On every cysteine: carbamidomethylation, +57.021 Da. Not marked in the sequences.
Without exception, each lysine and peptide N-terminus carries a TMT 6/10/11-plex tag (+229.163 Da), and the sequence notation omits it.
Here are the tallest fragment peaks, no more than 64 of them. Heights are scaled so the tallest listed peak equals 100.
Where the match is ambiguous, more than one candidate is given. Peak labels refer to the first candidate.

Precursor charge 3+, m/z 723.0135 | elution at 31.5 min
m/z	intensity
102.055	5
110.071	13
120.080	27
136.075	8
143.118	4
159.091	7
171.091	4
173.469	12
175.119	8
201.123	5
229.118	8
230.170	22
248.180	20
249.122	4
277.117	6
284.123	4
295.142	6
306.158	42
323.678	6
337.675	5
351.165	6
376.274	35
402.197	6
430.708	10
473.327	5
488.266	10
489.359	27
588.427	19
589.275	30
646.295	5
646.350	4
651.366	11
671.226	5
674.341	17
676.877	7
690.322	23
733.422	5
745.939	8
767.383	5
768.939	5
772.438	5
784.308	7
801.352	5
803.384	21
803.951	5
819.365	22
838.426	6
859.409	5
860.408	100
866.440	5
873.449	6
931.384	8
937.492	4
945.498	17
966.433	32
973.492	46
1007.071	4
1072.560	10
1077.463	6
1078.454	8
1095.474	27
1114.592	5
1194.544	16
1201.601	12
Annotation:
- y1 +R, 175.12
- y2 +M, 306.16
- y5 +PAD, 589.28
- y5²⁺, 295.14
- y6 +T, 690.32
- y7 +E, 819.37
- y8 +F, 966.43
- y9 +E, 1095.47
- y10 +V, 1194.54
- b3 +GNS, 488.27
- b4 +W, 674.34
- b5 +E, 803.38
- b6 +G, 860.41
- b7 +I, 973.49
- b8 +V, 1072.56
- b9 +E, 1201.60
- y7-H2O, 801.35
- y9-H2O, 1077.46
- y9-NH3, 1078.45
- a4, 646.35
- a7, 945.50
- internal VE-CO, 201.12
- internal VE, 229.12
- internal EF-CO, 249.12
- internal EF, 277.12
- internal PAD, 284.12
- imm(E), 102.06
- imm(F), 120.08
- imm(W), 159.09
- cleaved tag, 230.17
Top hit: GNSWEGIVEFETPADMR (high)
Modified residues: only the fixed ones; Molecular formula: C92[13C]4H144N23[15N]O31S; Monoisotopic mass: 2166.0255 Da; Precursor error: -3.1 ppm; Matched intensity: 65%; Cleavages seen: 12 of 16; Order not fixed by the main ion series: G1-S3, P13-D15

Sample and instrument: Derived from Thermochaetoides thermophila. Sample conditions: strain: CGMCC 3.17990; material: mycelium; medium: CCM medium; time: 3 days growth; temperature: 30, 50 and 55 °C mixed in one TMT set; fraction: 9. Proteins were proteolysed with trypsin. Run on Q Exactive Plus, fragmented with HCD.